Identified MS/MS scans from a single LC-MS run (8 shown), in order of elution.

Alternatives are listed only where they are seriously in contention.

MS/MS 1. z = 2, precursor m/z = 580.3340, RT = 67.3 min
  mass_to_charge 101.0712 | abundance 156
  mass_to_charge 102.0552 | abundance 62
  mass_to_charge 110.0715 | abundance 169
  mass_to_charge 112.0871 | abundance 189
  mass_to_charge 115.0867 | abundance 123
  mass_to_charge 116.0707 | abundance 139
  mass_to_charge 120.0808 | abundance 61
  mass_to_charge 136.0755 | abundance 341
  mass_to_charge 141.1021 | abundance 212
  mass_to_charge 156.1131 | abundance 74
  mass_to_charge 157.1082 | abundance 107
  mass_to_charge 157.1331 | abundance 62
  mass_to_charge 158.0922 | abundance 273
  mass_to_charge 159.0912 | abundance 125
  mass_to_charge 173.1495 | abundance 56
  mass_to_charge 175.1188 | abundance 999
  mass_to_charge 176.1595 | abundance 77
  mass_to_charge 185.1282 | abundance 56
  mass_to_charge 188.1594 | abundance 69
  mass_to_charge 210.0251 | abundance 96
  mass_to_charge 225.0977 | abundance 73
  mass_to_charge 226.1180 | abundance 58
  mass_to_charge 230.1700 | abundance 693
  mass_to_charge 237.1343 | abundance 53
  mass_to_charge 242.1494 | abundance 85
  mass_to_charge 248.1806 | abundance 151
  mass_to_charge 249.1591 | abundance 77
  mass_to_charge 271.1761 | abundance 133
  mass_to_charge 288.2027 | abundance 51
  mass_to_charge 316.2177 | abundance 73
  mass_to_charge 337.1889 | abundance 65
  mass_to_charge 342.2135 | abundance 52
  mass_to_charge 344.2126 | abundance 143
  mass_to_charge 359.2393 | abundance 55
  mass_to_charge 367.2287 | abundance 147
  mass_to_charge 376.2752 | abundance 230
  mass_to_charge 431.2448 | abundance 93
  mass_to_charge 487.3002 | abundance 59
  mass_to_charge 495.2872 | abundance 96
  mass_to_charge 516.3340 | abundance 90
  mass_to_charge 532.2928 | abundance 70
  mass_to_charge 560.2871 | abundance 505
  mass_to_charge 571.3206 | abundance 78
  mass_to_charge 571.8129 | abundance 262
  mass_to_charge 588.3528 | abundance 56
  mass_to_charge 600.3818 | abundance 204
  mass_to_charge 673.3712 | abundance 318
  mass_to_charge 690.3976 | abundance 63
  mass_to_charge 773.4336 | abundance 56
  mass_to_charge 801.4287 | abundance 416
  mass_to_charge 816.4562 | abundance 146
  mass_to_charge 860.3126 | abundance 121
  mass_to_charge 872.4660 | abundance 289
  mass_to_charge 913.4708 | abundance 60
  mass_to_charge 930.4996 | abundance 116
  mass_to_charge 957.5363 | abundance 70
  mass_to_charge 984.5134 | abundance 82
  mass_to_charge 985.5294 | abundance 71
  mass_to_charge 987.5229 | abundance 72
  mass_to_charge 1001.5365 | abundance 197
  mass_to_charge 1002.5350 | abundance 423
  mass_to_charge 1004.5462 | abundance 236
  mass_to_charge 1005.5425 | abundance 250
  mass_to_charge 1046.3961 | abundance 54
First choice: [TMT6plex]-NSELQALR (99%)
Fragment annotation: imm(Q) = 101.0712, imm(E) = 102.0552, imm(R-NH3) = 112.0871, y1-H2O = 157.1082, internal AL-CO = 157.1331, y1-NH3 = 158.0922, y1 = 175.1188, internal AL = 185.1282, tag ion = 230.1700, internal LQ = 242.1494, y2-NH3 = 271.1761, y2 = 288.2027, a1 = 316.2177, y3-NH3 = 342.2135, b1 = 344.2126, y3 = 359.2393, b2 = 431.2448, y4 = 487.3002, a3 = 532.2928, b3 = 560.2871, y5 = 600.3818, b4 = 673.3712, a5 = 773.4336, b5 = 801.4287, y7 = 816.4562, b6 = 872.4660

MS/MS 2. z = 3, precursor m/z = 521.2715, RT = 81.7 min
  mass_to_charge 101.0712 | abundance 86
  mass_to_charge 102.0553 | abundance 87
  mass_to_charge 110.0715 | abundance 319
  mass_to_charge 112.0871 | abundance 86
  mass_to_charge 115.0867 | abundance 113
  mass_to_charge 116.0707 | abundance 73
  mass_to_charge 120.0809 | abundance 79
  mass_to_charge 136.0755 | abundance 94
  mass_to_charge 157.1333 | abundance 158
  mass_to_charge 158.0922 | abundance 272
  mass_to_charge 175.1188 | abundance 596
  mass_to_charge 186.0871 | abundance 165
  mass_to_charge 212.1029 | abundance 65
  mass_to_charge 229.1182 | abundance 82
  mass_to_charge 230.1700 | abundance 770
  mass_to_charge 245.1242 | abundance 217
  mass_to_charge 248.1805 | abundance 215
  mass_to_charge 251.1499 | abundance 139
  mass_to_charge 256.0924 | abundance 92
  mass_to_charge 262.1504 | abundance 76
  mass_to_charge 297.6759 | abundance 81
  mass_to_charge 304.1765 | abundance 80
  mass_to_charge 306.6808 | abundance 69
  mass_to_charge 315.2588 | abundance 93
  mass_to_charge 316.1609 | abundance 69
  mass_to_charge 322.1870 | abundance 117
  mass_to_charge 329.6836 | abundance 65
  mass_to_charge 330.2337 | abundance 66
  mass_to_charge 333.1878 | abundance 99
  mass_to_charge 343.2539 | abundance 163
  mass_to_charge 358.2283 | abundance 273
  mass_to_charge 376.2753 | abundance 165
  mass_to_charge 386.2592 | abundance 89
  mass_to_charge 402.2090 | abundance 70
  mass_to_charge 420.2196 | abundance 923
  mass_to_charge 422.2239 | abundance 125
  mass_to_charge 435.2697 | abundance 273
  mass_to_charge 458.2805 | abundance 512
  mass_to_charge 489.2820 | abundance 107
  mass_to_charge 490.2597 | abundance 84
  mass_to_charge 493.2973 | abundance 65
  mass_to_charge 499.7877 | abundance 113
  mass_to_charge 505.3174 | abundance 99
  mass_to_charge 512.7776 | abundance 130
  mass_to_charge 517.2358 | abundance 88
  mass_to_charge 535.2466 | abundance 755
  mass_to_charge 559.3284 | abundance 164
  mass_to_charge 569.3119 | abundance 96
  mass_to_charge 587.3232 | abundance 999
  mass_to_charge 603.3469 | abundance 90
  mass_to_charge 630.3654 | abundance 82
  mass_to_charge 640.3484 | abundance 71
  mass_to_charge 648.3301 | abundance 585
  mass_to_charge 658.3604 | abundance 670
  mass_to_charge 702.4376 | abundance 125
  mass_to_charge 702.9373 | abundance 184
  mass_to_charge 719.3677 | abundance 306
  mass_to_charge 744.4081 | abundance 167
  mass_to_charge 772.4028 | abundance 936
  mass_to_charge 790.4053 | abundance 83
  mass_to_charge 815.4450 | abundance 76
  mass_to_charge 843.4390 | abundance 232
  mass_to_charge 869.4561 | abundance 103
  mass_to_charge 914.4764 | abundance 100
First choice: [TMT6plex]-LDEANAALDSASR (99%)
Fragment annotation: imm(E) = 102.0553, imm(R-NH3) = 112.0871, y1-NH3 = 158.0922, y1 = 175.1188, internal AN = 186.0871, internal LD = 229.1182, tag ion = 230.1700, y2-NH3 = 245.1242, y2 = 262.1504, a1 = 315.2588, y3-NH3 = 316.1609, y3 = 333.1878, b1 = 343.2539, y4-H2O = 402.2090, y4 = 420.2196, b2 = 458.2805, y5-H2O = 517.2358, y5 = 535.2466, a3 = 559.3284, b3-H2O = 569.3119, b3 = 587.3232, a4 = 630.3654, b4-H2O = 640.3484, y6 = 648.3301, b4 = 658.3604, y7 = 719.3677, a5 = 744.4081, b5 = 772.4028, y8 = 790.4053, a6 = 815.4450, b6 = 843.4390, b7 = 914.4764

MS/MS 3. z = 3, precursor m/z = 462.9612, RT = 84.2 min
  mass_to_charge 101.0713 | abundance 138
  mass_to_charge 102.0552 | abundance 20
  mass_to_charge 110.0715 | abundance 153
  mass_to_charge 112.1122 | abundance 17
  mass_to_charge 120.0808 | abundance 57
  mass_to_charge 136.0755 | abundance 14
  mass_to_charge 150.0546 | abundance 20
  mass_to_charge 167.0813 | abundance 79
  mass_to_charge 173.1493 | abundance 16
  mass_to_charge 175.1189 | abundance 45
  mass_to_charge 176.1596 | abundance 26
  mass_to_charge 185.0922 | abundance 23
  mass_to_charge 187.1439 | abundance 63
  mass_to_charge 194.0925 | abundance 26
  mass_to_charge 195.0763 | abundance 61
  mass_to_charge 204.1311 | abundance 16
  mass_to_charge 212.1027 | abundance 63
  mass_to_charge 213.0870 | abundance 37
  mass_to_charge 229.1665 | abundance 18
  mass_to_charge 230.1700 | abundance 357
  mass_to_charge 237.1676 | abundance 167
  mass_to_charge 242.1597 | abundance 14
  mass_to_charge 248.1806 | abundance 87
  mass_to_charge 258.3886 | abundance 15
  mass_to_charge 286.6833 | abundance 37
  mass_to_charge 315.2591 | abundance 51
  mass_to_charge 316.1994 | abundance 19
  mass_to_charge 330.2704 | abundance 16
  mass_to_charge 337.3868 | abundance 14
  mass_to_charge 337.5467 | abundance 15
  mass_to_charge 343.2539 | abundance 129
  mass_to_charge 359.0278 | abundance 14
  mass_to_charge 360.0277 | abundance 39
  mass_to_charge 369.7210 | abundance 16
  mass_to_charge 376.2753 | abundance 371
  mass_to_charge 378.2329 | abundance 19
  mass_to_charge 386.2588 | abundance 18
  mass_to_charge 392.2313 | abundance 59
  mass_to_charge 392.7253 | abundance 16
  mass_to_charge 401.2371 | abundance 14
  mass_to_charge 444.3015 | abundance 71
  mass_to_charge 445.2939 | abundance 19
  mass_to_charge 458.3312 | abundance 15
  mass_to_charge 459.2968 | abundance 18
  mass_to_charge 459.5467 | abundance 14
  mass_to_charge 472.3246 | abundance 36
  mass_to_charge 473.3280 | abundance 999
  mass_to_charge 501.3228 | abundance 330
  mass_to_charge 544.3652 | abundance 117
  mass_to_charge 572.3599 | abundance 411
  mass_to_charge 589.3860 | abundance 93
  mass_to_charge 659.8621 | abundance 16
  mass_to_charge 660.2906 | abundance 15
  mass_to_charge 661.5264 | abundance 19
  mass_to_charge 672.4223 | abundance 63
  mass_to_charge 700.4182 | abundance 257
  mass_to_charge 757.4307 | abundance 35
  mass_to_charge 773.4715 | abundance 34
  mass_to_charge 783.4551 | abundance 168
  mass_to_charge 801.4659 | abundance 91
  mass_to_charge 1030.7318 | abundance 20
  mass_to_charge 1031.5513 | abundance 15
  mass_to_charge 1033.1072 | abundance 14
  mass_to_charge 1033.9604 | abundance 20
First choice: [TMT6plex]-ITGAQTLPK[TMT6plex] (99%)
Fragment annotation: imm(Q) = 101.0713, tag ion = 230.1700, y2^2 = 237.1676, a1 = 315.2591, b1 = 343.2539, y1 = 376.2753, b2 = 444.3015, y2 = 473.3280, b3 = 501.3228, a4 = 544.3652, b4 = 572.3599, a5 = 672.4223, b5 = 700.4182, a6 = 773.4715, b6-H2O = 783.4551, b6 = 801.4659

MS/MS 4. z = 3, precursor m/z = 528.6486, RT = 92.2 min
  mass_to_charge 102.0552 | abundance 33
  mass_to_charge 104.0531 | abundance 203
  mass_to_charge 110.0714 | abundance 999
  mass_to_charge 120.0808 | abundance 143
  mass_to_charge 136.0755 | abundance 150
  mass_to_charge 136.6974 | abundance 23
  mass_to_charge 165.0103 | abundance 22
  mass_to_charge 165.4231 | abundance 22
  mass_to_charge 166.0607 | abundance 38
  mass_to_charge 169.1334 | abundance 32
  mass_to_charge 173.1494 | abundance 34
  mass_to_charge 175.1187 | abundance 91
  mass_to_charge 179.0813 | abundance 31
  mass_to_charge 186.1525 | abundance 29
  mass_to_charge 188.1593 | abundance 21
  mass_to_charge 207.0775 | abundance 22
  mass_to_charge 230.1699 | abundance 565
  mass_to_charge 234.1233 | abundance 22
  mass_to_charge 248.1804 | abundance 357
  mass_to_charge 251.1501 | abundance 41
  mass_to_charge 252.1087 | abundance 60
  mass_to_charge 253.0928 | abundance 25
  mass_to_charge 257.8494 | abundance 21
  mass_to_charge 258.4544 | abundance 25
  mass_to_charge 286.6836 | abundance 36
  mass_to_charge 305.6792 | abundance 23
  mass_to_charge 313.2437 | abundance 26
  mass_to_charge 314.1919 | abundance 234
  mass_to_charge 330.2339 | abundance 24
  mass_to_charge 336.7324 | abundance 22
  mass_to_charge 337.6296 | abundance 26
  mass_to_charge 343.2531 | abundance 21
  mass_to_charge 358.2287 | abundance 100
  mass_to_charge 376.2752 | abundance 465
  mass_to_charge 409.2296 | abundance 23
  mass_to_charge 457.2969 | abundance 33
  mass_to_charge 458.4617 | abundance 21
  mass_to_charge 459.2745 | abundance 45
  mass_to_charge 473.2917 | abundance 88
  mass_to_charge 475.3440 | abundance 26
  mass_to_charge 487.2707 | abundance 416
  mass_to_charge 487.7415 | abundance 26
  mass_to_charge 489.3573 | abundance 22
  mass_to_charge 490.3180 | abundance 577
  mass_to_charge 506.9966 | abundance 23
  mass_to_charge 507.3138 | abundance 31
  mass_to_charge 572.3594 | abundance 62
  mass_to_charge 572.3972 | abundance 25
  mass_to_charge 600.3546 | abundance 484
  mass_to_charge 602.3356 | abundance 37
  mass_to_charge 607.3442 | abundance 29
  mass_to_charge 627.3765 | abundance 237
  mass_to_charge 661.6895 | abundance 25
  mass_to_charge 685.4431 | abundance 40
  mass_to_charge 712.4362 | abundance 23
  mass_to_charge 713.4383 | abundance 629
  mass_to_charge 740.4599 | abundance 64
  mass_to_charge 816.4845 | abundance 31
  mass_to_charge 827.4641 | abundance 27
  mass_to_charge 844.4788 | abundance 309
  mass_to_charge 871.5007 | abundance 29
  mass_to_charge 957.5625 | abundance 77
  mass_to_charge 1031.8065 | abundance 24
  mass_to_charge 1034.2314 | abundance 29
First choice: [TMT6plex]-QEILMLHNK[TMT6plex] (99%)
Fragment annotation: imm(E) = 102.0552, imm(M) = 104.0531, imm(H) = 110.0714, tag ion = 230.1699, internal LH = 251.1501, internal HN = 252.1087, y3-NH3^2 = 305.6792, y3^2 = 314.1919, a1 = 330.2339, b1 = 358.2287, y1 = 376.2752, a2 = 459.2745, y2-NH3 = 473.2917, b2 = 487.2707, y2 = 490.3180, a3 = 572.3594, b3 = 600.3546, y3 = 627.3765, a4 = 685.4431, b4 = 713.4383, y4 = 740.4599, a5 = 816.4845, b5 = 844.4788, y5 = 871.5007, b6 = 957.5625

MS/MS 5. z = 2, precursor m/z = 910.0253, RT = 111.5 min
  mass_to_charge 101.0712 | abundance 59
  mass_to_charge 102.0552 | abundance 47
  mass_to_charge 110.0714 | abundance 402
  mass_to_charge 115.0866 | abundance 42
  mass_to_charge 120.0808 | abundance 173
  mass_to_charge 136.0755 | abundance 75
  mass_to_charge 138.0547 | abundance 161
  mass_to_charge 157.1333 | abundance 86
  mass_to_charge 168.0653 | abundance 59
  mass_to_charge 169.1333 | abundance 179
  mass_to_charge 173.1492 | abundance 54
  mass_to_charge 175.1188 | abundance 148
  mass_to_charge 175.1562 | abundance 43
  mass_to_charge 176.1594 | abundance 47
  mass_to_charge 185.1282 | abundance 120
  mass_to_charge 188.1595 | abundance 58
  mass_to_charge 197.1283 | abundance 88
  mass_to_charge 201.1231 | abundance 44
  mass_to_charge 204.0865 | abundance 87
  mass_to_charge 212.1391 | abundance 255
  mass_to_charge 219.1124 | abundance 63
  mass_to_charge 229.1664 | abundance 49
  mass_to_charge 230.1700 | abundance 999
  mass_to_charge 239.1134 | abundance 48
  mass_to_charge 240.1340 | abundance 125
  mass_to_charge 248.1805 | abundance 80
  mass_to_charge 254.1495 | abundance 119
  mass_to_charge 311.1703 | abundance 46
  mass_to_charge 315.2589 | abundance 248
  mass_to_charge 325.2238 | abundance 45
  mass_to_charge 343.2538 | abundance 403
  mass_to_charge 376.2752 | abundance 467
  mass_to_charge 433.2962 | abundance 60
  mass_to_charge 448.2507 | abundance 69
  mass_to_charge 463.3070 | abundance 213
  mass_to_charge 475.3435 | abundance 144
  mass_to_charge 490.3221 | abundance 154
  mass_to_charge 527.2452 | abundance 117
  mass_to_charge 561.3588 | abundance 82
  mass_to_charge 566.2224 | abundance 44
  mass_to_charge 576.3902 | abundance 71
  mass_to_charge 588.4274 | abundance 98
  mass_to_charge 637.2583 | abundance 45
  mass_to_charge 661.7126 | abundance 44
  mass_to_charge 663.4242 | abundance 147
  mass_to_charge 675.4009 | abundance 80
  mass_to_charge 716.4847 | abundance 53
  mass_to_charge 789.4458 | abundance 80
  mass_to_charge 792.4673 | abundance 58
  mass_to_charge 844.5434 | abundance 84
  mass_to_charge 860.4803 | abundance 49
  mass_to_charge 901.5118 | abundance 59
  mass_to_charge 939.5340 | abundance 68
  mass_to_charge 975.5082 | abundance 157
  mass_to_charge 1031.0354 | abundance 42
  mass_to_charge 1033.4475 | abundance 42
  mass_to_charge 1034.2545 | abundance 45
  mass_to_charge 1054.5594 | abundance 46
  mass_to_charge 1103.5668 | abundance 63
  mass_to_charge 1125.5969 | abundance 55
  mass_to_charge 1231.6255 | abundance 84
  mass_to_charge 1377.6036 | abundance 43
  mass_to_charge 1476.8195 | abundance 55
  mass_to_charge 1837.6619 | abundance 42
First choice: [TMT6plex]-IFANNADQQLVK[TMT6plex] (99%)
Fragment annotation: imm(Q) = 101.0712, imm(F) = 120.0808, tag ion = 230.1700, a1 = 315.2589, b1 = 343.2538, y1 = 376.2752, y2 = 475.3435, b2 = 490.3221, b3 = 561.3588, y3 = 588.4274, b4 = 675.4009, y4 = 716.4847, b5 = 789.4458, y5 = 844.5434, b6 = 860.4803, precursor-NH3^2 = 901.5118, b7 = 975.5082, b8 = 1103.5668, b9 = 1231.6255

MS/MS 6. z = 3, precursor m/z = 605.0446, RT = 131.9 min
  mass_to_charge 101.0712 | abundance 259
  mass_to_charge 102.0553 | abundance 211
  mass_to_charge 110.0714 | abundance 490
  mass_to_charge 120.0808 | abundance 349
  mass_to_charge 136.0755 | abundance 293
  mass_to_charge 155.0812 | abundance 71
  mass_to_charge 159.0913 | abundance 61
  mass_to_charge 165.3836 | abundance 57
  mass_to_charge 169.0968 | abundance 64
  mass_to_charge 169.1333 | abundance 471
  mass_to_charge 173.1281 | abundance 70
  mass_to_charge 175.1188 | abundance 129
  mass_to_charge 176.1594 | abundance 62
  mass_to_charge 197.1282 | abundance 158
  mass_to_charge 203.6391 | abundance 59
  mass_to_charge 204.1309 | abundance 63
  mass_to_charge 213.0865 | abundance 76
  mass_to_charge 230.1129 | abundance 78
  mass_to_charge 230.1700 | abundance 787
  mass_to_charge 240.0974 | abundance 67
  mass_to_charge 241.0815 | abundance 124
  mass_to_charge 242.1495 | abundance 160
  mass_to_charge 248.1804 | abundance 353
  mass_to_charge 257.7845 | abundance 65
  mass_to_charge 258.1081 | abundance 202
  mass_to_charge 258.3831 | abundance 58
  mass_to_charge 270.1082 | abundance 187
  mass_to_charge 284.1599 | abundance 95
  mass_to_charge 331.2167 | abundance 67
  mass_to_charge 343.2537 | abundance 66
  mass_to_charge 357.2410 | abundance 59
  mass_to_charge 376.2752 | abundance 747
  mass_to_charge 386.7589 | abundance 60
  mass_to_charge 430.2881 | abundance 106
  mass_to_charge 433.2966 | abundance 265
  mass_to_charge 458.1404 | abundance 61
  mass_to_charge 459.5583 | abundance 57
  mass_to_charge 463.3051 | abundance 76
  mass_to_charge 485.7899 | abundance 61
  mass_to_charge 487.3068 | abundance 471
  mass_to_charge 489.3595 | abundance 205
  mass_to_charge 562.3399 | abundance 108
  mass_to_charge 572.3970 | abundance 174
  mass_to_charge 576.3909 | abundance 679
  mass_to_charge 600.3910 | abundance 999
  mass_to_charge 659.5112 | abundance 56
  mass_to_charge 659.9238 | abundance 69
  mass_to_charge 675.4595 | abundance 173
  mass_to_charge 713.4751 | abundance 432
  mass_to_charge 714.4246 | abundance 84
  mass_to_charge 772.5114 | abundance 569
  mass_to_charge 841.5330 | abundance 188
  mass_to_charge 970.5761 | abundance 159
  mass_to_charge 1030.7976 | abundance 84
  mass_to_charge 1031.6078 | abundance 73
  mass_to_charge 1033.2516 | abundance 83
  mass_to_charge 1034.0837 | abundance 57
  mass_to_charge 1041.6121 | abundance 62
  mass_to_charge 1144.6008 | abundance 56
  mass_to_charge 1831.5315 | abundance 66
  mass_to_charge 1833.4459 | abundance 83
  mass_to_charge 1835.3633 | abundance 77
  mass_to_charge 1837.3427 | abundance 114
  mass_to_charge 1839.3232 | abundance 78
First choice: [TMT6plex]-TVGILQEAPVSLK[TMT6plex] (99%)
Fragment annotation: imm(Q) = 101.0712, imm(E) = 102.0553, internal AP = 169.0968, internal PV-CO = 169.1333, internal PV = 197.1282, internal QE-CO = 230.1129, tag ion = 230.1700, internal QE-H2O = 240.0974, internal LQ = 242.1495, internal QE = 258.1081, internal PVS = 284.1599, b1 = 331.2167, y1 = 376.2752, y5^2 = 386.7589, b2 = 430.2881, b3 = 487.3068, y2 = 489.3595, a4 = 572.3970, y3 = 576.3909, b4 = 600.3910, y4 = 675.4595, b5 = 713.4751, y5 = 772.5114, b6 = 841.5330, b7 = 970.5761, b8 = 1041.6121

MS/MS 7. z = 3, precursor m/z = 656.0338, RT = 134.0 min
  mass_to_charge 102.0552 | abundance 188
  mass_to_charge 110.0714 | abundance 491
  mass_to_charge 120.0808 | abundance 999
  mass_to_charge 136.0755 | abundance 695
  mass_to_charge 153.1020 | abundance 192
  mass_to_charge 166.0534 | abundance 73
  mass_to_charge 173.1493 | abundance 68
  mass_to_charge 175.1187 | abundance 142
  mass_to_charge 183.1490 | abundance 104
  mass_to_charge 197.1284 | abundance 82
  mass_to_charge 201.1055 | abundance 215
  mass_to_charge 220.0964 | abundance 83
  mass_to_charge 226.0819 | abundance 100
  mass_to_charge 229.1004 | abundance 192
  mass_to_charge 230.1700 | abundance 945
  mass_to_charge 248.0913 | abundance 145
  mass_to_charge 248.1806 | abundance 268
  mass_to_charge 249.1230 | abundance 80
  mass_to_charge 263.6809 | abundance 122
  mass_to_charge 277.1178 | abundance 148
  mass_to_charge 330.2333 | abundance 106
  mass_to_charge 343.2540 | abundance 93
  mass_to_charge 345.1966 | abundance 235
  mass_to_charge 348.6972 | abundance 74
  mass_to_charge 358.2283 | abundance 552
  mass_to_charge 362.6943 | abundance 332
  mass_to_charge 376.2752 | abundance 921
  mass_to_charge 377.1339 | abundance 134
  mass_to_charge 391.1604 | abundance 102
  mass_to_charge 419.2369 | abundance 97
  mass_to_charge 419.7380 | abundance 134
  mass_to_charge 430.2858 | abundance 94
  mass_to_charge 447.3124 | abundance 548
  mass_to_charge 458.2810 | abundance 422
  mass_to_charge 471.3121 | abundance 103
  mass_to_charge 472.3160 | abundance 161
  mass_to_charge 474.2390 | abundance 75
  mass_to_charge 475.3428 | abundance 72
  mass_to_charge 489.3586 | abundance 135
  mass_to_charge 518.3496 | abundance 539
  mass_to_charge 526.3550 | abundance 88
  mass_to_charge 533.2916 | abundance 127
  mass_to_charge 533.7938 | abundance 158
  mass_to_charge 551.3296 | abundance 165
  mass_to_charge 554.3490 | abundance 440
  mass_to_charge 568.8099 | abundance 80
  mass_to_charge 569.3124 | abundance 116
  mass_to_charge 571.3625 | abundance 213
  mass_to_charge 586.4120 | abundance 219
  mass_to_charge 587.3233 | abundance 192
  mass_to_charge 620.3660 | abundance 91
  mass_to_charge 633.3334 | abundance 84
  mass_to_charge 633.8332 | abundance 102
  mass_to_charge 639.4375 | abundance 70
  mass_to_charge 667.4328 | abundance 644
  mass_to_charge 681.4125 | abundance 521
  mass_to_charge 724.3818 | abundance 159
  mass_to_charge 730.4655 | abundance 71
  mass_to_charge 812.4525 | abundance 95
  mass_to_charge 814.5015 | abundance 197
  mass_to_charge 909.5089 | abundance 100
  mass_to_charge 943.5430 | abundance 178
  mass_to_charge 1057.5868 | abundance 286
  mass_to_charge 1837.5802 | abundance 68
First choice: [TMT6plex]-QPVIFENPMYAAK[TMT6plex] (99%)
Fragment annotation: imm(E) = 102.0552, imm(F) = 120.0808, imm(Y) = 136.0755, internal PV = 197.1284, internal PM-CO = 201.1055, internal PM = 229.1004, tag ion = 230.1700, internal FE-CO = 249.1230, internal FE = 277.1178, a1 = 330.2333, b1 = 358.2283, y1 = 376.2752, internal FEN = 391.1604, y2-NH3 = 430.2858, y2 = 447.3124, y3 = 518.3496, a3 = 526.3550, b3 = 554.3490, a4 = 639.4375, b4 = 667.4328, y4 = 681.4125, y5 = 812.4525, b5 = 814.5015, y6 = 909.5089, b6 = 943.5430, b7 = 1057.5868

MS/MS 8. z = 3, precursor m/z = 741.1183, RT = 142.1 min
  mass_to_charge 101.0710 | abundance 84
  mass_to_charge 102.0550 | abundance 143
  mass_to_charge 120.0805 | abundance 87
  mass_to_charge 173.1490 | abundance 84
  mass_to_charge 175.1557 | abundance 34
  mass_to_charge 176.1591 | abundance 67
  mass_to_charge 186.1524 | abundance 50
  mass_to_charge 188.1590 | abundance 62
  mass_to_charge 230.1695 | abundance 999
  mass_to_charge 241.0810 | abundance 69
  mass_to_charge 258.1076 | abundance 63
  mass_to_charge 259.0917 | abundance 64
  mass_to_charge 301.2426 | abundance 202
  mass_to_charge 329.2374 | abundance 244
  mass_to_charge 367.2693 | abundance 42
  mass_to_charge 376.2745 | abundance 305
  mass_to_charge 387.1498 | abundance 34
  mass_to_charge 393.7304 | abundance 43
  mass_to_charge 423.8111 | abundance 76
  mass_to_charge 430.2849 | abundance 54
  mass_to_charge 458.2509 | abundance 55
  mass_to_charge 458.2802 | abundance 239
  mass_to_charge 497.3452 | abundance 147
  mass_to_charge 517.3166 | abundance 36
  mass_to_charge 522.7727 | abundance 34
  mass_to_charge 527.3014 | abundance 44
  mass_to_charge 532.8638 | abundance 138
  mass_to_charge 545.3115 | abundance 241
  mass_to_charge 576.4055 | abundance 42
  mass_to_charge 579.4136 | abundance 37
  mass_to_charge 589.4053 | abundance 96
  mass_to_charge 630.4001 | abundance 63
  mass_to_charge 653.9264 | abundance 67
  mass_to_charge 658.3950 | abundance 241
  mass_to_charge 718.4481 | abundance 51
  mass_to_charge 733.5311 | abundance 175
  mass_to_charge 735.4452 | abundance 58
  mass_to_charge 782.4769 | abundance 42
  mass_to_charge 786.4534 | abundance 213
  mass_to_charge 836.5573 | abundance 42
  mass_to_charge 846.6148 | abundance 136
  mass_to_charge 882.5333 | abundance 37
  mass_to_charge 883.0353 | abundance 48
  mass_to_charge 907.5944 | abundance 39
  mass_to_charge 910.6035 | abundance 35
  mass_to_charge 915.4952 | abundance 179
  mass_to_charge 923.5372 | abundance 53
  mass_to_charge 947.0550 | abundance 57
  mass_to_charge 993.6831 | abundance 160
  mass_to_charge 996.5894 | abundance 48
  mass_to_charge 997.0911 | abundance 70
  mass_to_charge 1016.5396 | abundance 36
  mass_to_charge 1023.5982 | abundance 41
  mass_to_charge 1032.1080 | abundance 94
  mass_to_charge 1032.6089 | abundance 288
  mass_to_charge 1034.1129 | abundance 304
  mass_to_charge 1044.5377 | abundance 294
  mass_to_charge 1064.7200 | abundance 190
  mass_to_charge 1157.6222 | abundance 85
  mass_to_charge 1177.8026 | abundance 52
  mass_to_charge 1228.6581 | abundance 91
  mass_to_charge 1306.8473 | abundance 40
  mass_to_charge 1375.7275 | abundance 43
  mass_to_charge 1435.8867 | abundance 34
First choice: [TMT6plex]-VESLQEEIAFLK[TMT6plex]K[TMT6plex] (99%)
Fragment annotation: imm(Q) = 101.0710, imm(E) = 102.0550, imm(F) = 120.0805, tag ion = 230.1695, internal EE-H2O = 241.0810, internal QE = 258.1076, internal EE = 259.0917, a1 = 301.2426, b1 = 329.2374, y2^2 = 367.2693, y1 = 376.2745, internal QEE = 387.1498, y3^2 = 423.8111, a2 = 430.2849, b2 = 458.2802, y4^2 = 497.3452, a3 = 517.3166, b3-H2O = 527.3014, y5^2 = 532.8638, b3 = 545.3115, y6^2 = 589.4053, a4 = 630.4001, y7^2 = 653.9264, b4 = 658.3950, y8^2 = 718.4481, y2 = 733.5311, precursor-NH3^3 = 735.4452, y9^2 = 782.4769, b5 = 786.4534, y3 = 846.6148, y11^2 = 882.5333, y11^2 13C = 883.0353, b6 = 915.4952, b12^2 = 923.5372, y12^2 = 947.0550, y4 = 993.6831, a7 = 1016.5396, b7 = 1044.5377, y5 = 1064.7200, b8 = 1157.6222, y6 = 1177.8026, b9 = 1228.6581, y7 = 1306.8473, b10 = 1375.7275, y8 = 1435.8867

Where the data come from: The analysed material came from Mus musculus. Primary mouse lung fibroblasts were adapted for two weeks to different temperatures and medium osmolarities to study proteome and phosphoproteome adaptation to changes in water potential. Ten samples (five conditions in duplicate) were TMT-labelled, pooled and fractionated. Sample conditions: material: primary lung fibroblasts; tmt channels: control, hypoosmotic, hyperosmotic, low temperature, high temperature (duplicates) mixed in one run. Enzymatic digestion was performed using trypsin. Fragmentation by HCD; spectra measured on Q Exactive.